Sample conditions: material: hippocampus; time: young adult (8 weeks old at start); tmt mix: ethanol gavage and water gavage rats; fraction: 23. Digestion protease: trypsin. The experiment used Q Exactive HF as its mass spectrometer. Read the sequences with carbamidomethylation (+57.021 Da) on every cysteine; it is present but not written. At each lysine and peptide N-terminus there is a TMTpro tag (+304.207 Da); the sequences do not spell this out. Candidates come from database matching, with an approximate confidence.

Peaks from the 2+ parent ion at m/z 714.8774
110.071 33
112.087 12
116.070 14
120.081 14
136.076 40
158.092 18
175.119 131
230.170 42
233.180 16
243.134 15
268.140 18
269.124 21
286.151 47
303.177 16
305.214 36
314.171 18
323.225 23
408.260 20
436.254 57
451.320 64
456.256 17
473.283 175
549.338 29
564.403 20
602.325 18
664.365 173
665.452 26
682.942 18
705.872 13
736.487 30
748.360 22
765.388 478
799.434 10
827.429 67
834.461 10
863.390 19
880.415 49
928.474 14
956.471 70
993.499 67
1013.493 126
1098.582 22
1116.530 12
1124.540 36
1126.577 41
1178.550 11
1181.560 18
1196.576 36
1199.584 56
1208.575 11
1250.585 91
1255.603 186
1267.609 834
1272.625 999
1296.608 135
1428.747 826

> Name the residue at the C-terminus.
That is arginine (R).

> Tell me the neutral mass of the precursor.
With 1.00728 as the proton mass, (m/z − 1.00728) × 2 = 1427.740 Da.

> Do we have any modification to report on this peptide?
None to report.

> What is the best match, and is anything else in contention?
MLDYEGLQR (99%)

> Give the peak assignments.
imm(R-NH3)	112.087
imm(Y)	136.076
y1-NH3	158.092
y1	175.119
y2-NH3	286.151
y2	303.177
whole tag	305.214
a1	408.260
b1	436.254
y4-NH3	456.256
y4	473.283
b2	549.338
y5	602.325
b3	664.365
parent-H2O^2+	705.872
y6-NH3	748.360
y6	765.388
a4	799.434
b4	827.429
y7-NH3	863.390
y7	880.415
a5	928.474
b5	956.471
y8	993.499
b6	1013.493
a7	1098.582
b7	1126.577
parent	1428.747

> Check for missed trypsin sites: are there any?
None were missed.